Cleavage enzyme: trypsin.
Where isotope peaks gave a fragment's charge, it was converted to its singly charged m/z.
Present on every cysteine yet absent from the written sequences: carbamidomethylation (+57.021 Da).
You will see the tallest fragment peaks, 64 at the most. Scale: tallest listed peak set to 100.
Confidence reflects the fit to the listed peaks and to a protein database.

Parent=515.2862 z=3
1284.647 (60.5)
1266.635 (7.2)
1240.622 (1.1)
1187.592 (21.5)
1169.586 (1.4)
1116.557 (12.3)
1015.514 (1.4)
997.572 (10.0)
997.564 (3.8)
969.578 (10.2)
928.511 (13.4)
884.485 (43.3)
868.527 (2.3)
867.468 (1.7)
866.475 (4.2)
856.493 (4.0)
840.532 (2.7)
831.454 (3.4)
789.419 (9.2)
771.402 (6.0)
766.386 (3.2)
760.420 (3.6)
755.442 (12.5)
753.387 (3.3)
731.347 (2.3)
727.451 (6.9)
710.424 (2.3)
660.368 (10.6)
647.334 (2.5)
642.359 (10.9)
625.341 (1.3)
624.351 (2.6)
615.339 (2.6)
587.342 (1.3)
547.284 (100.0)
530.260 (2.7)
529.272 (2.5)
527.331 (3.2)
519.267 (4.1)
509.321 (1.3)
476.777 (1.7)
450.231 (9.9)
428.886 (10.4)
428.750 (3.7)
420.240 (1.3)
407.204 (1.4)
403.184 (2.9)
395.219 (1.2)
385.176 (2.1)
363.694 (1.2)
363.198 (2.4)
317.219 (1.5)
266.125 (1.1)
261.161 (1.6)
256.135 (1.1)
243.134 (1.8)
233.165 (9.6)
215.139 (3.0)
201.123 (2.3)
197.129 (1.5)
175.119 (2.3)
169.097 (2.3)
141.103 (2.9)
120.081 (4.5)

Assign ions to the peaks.
175.12: y1 +R
363.20: y3 +TS
450.23: y4 +S
547.28: y5 +P
660.37: y6 +L
527.33: b4
642.36: b5 +D
755.44: b6 +L
884.49: b7 +E
997.56: b8 +L
529.27: y5-H2O
530.26: y5-NH3
771.40: y7-H2O
509.32: b4-H2O
624.35: b5-H2O
866.48: b7-H2O
727.45: a6
856.49: a7
969.58: a8
215.14: internal LE-CO
243.13: internal LE

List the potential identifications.
- RKLEDLELPSTSR (confident, 99%)

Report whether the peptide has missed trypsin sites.
Yes; the enzyme missed 2, after R1 and K2.

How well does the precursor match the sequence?
+0.1 ppm, based on a calculated m/z of 515.2861.

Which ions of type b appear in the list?
b4, b5, b6, b7 and b8.

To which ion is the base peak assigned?
The peak at m/z 547.284 is the ion y5, which here means the last 5 residues (PSTSR), charge 1+.